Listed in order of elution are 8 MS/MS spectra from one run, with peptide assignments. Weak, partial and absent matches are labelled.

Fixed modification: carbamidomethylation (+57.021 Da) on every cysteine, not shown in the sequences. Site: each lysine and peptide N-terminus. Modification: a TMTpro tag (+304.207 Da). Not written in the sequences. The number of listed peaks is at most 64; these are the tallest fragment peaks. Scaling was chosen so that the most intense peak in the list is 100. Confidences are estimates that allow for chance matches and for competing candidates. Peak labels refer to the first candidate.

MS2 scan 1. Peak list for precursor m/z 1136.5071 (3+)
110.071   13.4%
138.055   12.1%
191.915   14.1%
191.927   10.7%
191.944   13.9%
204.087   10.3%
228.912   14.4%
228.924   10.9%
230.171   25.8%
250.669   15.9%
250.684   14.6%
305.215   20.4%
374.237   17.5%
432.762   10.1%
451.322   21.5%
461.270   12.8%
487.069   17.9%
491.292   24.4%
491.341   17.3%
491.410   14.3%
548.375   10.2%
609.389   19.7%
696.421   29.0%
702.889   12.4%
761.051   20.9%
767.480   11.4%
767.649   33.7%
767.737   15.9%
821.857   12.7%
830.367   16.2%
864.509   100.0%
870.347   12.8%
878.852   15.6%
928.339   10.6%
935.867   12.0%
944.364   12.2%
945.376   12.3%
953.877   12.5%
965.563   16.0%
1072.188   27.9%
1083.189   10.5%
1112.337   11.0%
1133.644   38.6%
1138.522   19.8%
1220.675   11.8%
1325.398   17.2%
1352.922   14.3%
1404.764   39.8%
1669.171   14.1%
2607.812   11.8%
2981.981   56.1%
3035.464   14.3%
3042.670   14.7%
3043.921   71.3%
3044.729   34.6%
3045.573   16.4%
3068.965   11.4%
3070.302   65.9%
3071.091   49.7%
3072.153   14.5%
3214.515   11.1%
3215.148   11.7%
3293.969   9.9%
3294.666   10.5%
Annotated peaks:
  451.322 y1
  609.389 y3
  696.421 y4
  864.509 y6
  432.762 y6^2
  965.563 y7
  1133.644 y9
  1220.675 y10
  1404.764 y12
  702.889 y12^2
  461.270 b2-H3PO4
  928.339 b14-NH3^2
  110.071 immonium H
  305.215 cleaved tag
Shortlist:
1) S(ph)SSS(ph)ASQSNHSCTSMPSSPATPASGTK [unlikely, 15%]
2) S(ph)SSSAS(ph)QSNHSCTSMPSSPATPASGTK [unlikely, 15%]
3) S(ph)SS(ph)SASQSNHSCTSMPSSPATPASGTK [unlikely, 10%]
4) S(ph)SSSASQS(ph)NHSCTSMPSSPATPASGTK [unlikely, 10%]

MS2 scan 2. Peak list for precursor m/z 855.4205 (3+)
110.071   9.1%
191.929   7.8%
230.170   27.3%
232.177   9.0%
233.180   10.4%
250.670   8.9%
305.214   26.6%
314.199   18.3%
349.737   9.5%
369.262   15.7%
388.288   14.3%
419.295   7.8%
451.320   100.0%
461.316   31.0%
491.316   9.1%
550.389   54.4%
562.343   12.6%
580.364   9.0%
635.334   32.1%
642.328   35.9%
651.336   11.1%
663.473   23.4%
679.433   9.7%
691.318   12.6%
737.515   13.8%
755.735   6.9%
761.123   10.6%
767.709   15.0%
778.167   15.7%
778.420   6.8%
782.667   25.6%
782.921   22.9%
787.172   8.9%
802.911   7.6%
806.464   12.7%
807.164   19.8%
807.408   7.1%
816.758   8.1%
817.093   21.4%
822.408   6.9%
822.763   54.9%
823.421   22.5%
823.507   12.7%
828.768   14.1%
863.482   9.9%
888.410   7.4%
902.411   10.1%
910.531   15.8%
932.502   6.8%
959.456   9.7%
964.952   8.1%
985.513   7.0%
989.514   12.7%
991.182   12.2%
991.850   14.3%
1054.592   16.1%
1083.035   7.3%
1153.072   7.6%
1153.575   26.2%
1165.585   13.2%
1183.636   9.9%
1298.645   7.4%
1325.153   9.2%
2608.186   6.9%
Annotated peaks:
  451.320 y1
  550.389 y2
  663.473 y3
  823.507 y4
  910.531 y5
  1054.592 y7
  1183.636 y8
  1298.645 y9
  461.316 b1
  691.318 b9^2
  314.199 b3-H3PO4^2
  807.408 b4-NH3
  642.328 b9-H3PO4^2
  902.411 b14-H3PO4^2
  822.763 prec-H3PO4^3
  305.214 cleaved tag
Shortlist:
1) RPS(ph)VCGPQDEGSSCLVK [confident, 99%]
Formula: C91[13C]14H177N26[15N]4O37PS2 | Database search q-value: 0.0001 | Organism: Mus musculus

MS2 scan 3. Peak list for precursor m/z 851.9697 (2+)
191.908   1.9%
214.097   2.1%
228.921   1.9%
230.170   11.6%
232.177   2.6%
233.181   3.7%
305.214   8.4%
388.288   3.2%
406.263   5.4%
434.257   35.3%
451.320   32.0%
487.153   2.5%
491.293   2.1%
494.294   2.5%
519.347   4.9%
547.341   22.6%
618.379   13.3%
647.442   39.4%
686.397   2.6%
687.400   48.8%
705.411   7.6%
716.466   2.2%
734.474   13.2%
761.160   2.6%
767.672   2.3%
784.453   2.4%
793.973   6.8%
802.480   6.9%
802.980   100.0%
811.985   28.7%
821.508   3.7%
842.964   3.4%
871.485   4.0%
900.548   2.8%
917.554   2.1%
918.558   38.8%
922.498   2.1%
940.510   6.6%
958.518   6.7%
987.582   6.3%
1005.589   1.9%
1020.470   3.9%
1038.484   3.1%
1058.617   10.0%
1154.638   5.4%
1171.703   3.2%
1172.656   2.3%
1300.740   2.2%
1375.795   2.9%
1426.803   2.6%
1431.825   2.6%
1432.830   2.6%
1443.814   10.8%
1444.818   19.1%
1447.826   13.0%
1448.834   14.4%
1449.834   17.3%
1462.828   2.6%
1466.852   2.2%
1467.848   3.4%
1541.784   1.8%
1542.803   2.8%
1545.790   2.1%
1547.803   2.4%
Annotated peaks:
  451.320 y1
  647.442 y3
  734.474 y4
  821.508 y5
  918.558 y6
  434.257 b1
  547.341 b2
  618.379 b3
  716.466 y4-H2O
  900.548 y6-H2O
  987.582 y7-H3PO4
  494.294 y7-H3PO4^2
  1058.617 y8-H3PO4
  1171.703 y9-H3PO4
  687.400 b4-H3PO4
  784.453 b5-H3PO4
  871.485 b6-H3PO4
  958.518 b7-H3PO4
  1038.484 b7-H2O
  1154.638 b9-H3PO4
  406.263 a1
  519.347 a2
  802.980 prec-H3PO4^2
  842.964 prec-H2O^2
  305.214 cleaved tag
Shortlist:
1) EIAS(ph)PSSPVK [confident, 99%]
Formula: C60[13C]14H126N13[15N]4O25P | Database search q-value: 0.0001 | Organism: Mus musculus

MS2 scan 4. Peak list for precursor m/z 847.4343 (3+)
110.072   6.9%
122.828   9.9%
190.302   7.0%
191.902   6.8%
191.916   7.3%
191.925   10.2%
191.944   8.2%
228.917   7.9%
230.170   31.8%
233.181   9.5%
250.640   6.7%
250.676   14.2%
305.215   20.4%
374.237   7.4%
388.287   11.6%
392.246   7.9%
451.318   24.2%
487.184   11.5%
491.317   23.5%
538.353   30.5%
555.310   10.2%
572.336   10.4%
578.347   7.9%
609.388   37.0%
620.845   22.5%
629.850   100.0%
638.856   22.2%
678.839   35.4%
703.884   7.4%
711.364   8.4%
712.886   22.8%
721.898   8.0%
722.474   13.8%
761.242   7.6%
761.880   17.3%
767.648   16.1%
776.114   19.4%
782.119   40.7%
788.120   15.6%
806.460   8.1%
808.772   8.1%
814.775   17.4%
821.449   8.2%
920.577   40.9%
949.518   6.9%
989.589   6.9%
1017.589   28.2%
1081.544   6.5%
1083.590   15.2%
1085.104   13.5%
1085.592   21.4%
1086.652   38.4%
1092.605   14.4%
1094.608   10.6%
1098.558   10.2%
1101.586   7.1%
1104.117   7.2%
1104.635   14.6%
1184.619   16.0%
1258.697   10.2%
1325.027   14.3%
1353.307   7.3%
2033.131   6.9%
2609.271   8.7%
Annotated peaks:
  451.318 y1
  538.353 y2
  609.388 y3
  722.474 y4
  920.577 y6
  1184.619 y8
  392.246 b1
  555.310 b2
  678.839 b6^2
  989.589 y7-H3PO4
  1086.652 y8-H3PO4
  711.364 b4-H3PO4
  572.336 b5-H3PO4^2
  1258.697 b6-H3PO4
  629.850 b6-H3PO4^2
  761.880 b8-H3PO4^2
  814.775 prec-H3PO4^3
  305.215 cleaved tag
Shortlist:
1) SYS(ph)SKDPS(ph)PTLASK [possible, 55%]
2) SYSS(ph)KDPS(ph)PTLASK [possible, 45%]
Organism: Mus musculus

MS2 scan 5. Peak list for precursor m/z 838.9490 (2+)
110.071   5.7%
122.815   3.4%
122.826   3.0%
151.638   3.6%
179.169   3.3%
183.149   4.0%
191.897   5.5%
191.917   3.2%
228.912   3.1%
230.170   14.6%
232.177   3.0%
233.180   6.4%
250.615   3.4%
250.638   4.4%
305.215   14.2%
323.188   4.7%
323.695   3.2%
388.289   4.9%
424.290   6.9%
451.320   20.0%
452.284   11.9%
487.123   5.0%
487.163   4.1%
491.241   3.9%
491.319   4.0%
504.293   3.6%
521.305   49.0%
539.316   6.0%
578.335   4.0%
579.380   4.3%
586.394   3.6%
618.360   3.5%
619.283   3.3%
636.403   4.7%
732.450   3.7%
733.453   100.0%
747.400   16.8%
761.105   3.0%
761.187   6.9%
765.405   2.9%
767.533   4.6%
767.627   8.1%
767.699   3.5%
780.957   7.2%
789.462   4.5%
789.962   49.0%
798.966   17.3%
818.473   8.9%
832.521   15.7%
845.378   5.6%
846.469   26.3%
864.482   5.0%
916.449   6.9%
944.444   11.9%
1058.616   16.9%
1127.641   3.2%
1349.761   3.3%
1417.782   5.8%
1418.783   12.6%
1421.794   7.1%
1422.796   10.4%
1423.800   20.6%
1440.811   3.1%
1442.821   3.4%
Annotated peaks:
  451.320 y1
  579.380 y2
  636.403 y3
  733.453 y4
  832.521 y5
  1058.616 y7
  452.284 b1
  619.283 b2
  845.378 b4
  944.444 b5
  1127.641 y8-H3PO4
  521.305 b2-H3PO4
  618.360 b3-H3PO4
  747.400 b4-H3PO4
  846.469 b5-H3PO4
  424.290 a1
  916.449 a5
  789.962 prec-H3PO4^2
  305.215 cleaved tag
Shortlist:
1) FS(ph)PEVPGQK [confident, 99%]
Formula: C61[13C]14H120N13[15N]4O23P | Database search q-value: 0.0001 | Organism: Mus musculus

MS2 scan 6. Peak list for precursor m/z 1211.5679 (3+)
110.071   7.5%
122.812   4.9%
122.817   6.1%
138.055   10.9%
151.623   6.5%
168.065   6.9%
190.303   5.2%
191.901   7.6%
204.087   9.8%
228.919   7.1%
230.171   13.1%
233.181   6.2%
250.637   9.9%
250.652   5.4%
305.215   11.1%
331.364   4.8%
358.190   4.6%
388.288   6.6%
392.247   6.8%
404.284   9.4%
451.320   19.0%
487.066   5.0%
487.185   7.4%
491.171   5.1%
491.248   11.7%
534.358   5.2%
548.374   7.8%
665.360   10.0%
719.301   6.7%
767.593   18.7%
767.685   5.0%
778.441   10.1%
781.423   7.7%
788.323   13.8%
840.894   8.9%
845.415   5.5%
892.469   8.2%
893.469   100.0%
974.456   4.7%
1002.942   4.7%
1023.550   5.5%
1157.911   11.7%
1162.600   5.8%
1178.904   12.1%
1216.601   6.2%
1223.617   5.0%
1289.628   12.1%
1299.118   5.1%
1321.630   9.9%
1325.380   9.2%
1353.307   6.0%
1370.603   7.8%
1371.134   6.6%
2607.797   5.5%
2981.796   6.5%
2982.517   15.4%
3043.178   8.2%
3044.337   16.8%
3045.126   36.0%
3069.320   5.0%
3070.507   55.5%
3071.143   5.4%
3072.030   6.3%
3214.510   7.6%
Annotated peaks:
  451.320 y1
  845.415 y4
  974.456 y5
  1370.603 y20^2
  392.247 b1
  665.360 b3
  778.441 b4
  893.469 b5
  1216.601 b8
  534.358 y2-CH4SO
  781.423 y4-CH4SO
  1023.550 y6-CH4SO
  1002.942 y14-NH3^2
  1321.630 y20-H3PO4^2
  840.894 b12-H3PO4^2
  1178.904 prec-H3PO4^3
  719.301 internal PPEEEH
  110.071 immonium H
  305.215 cleaved tag
Shortlist:
1) SSWIDPPEEEHS(ph)PQLTQAELESCM(ox)K [probable, 90%]
Formula: C140[13C]14H241N34[15N]4O56PS2 | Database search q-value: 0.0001 | Organism: Mus musculus

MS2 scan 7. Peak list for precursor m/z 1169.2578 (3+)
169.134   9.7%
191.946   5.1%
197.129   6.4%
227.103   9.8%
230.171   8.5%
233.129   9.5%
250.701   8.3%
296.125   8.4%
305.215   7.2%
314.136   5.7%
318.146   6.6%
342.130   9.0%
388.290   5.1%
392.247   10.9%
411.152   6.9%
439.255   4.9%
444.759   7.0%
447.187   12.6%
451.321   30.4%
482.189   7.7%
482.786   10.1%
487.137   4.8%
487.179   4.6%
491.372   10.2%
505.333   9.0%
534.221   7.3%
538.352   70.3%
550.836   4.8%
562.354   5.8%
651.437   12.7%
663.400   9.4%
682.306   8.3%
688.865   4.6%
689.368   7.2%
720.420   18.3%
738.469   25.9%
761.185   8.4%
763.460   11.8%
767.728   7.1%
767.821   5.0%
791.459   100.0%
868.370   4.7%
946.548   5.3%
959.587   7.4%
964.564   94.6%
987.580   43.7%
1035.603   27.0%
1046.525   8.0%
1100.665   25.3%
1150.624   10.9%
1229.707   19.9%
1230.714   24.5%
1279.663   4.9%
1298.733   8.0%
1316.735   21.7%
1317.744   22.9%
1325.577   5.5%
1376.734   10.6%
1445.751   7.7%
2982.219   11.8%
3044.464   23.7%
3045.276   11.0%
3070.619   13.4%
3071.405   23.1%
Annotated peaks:
  451.321 y1
  538.352 y2
  651.437 y3
  738.469 y4
  964.564 y6
  482.786 y6^2
  1035.603 y7
  1150.624 y8
  1279.663 y9
  1376.734 y10
  688.865 y10^2
  392.247 b1
  505.333 b2
  562.354 b3
  663.400 b4
  720.420 b5
  791.459 b6
  987.580 b8
  1100.665 b9
  1229.707 b10
  1316.735 b11
  946.548 y6-H2O
  1445.751 y11-H3PO4
  1046.525 y17-H3PO4^2
  1298.733 b11-H2O
  763.460 a6
  959.587 a8
  169.134 internal PV-CO
  197.129 internal PV
  227.103 internal PE
  296.125 internal ESP-H2O
  314.136 internal ESP
  318.146 internal PYG
  342.130 internal PED
  439.255 internal PVIE
  447.187 internal PYGE
  534.221 internal PYGES
  305.215 cleaved tag
  689.368 y10^2 13C
  1230.714 b10 13C
  1317.744 b11 13C
Shortlist:
1) SLGTGAPVIESPYGESIS(ph)PEDAPESISK [probable, 90%]
2) SLGTGAPVIESPYGES(ph)ISPEDAPESISK [unlikely, 10%]
Formula: C138[13C]14H244N31[15N]4O56P | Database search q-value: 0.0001 | Organism: Mus musculus

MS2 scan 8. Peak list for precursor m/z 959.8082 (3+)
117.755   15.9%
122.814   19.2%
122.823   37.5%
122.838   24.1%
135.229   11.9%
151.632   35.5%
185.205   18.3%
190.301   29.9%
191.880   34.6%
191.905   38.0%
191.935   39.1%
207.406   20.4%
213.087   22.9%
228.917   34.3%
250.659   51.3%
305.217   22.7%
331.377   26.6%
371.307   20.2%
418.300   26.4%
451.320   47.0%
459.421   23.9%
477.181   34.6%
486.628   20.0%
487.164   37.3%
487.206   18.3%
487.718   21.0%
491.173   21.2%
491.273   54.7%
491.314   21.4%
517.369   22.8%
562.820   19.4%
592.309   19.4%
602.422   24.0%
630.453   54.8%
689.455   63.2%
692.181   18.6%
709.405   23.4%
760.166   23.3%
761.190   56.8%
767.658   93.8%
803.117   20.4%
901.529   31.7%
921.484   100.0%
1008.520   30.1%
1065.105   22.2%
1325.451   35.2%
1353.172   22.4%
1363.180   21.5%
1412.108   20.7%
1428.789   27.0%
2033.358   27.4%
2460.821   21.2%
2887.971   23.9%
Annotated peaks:
  451.320 y1
  709.405 y3
  921.484 y5
  1008.520 y6
  418.300 b1
  602.422 b3
  689.455 b4
  901.529 b6
  305.217 cleaved tag
Shortlist:
1) LLASPDAS(ph)TLENSWSPDEEK [likely, 65%]
2) LLASPDAST(ph)LENSWSPDEEK [unlikely, 15%]
3) LLASPDASTLENS(ph)WSPDEEK [unlikely, 5%]
Organism: Mus musculus

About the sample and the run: The sample under study is from Mus musculus. Sample details: material: whole brain; time: postnatal day 21; extract: phosphopeptide immunoaffinity enrichment. The digesting enzyme was trypsin. Instrument: Orbitrap Fusion (fragmentation by HCD).